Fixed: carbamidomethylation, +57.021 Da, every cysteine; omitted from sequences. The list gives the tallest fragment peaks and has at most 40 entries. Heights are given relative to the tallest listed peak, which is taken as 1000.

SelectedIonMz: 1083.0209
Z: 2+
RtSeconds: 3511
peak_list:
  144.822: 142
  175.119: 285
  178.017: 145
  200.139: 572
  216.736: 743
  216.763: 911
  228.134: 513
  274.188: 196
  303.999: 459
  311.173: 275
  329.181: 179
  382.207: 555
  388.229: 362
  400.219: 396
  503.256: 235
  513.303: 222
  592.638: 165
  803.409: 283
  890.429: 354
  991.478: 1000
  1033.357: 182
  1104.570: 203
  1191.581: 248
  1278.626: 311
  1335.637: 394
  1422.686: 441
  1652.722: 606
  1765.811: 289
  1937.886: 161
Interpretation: NITALDDSGSSITSSNVDNVR
Confidence in the match: 99%
Monoisotopic mass: 2164.0244 Da
Explained intensity: 75%
Bond coverage: 16 of 20
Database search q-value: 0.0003
From protein: Protein kinase C (prkcaa, A0A8M9PM31)
Position in protein: 322-342
Organism: Danio rerio
Precursor neutral mass: 2164.027 Da
Residues whose order the peaks leave open: N1-I2, S15-V17
Labelled peaks: 175.119 [y1], 200.139 [a2], 228.134 [b2], 274.188 [y2], 311.173 [b3-18], 329.181 [b3], 382.207 [b4-18], 388.229 [y3], 400.219 [b4], 503.256 [y4], 513.303 [b5], 803.409 [y7], 890.429 [y8], 991.478 [y9], 1104.570 [y10], 1191.581 [y11], 1278.626 [y12], 1335.637 [y13], 1422.686 [y14], 1652.722 [y16], 1765.811 [y17], 1937.886 [y19]

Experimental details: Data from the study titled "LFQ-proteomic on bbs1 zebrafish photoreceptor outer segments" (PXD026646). Derived from Danio rerio. Conditions of this sample: material: photoreceptor outer segments (retina); genotype: wild type sibling; time: adult, 5 months; extract: sucrose gradient enriched outer segments. The protease used was trypsin. Fragmentation: HCD; instrument: Q Exactive HF.